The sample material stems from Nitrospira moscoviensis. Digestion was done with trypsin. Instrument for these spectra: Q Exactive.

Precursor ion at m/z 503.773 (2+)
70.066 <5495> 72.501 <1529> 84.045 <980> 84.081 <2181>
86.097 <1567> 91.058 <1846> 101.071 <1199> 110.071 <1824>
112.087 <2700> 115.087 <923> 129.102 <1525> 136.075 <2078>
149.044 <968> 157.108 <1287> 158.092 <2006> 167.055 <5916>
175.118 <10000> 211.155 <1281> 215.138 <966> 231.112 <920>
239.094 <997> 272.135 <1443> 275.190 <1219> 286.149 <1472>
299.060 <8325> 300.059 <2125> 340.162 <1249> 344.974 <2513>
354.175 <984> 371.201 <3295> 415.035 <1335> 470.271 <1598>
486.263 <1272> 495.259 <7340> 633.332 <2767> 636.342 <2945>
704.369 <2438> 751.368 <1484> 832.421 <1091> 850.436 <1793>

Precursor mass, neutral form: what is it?
1005.531 Da, from (m/z − 1.00728) × 2.

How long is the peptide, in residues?
8 residues.

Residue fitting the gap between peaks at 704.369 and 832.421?
The peaks are 128.052 apart, matching glutamine (Q) with residue mass 128.059.

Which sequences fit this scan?
  RVDVYAQR 99%

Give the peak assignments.
175.118 y1
636.342 y5
751.368 y6
850.436 y7
371.201 b3
470.271 b4
633.332 b5
704.369 b6
832.421 b7
157.108 y1-18
158.092 y1-17
286.149 y2-17
354.175 b3-17
495.259 p-17(2+)
84.045 imm. Q-17
101.071 imm. Q
112.087 imm. R-17
136.075 imm. Y

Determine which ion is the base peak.
Ion: y1. m/z: 175.118. Corresponds to the last residue (R), charge 1+.

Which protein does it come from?
Putative Nitrite oxidoreductase, alpha subunit (NITMOv2_4534, A0A0K2GIY8), residues 765 to 772; number of other genes with the same peptide: 2.

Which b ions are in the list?
b3, b4, b5, b6 and b7.

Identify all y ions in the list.
y1, y5, y6 and y7.